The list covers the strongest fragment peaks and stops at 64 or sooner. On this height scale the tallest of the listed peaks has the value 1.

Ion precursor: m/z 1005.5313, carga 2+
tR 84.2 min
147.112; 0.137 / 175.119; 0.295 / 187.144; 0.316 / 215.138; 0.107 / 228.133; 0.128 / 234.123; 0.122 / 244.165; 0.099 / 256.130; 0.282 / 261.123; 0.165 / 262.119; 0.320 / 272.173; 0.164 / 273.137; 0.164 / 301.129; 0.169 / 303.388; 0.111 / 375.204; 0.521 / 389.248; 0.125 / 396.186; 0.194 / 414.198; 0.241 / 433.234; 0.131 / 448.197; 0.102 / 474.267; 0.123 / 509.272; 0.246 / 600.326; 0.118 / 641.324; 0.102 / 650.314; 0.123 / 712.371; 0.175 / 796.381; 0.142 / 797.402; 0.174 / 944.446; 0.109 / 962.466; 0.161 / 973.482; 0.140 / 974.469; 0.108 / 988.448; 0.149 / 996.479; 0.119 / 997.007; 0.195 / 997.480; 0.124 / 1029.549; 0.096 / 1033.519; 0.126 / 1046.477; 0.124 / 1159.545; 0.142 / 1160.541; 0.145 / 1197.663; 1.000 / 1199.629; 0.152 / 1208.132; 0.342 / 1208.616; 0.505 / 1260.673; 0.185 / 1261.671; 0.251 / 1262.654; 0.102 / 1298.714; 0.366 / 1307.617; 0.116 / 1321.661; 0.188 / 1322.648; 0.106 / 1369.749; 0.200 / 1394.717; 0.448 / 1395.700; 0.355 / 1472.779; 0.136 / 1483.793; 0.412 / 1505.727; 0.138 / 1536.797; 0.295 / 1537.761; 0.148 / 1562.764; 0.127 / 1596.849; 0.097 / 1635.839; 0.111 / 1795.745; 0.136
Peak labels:
y1: 175.119
a2: 228.133
b2: 256.130
y3: 389.248
b4-H2O: 396.186
b4: 414.198
b5-H2O: 509.272
b6: 641.324
b7: 712.371
b8-NH3: 796.381
parent-NH3++: 997.007
y9: 1029.549
y11: 1197.663
b12: 1208.616
y12: 1298.714
b13: 1322.648
y13: 1369.749
y14: 1483.793
y15: 1596.849
Suggested sequence: [Carbamidomethyl]-TPASINATPANINLADLTR
Reliability: 50%
Close rivals: something unlisted 50%
Observed mass: 2009.048 Da

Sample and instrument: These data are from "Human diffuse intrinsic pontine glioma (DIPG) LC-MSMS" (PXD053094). The sample comes from Homo sapiens. Conditions of this sample: material: anti-Flag immunoprecipitate from whole-cell lysate; extract: Flag affinity pull-down, SDS-PAGE gel bands. The enzyme used for digestion was trypsin. Instrument used: Q Exactive HF. Fragmentation used: HCD.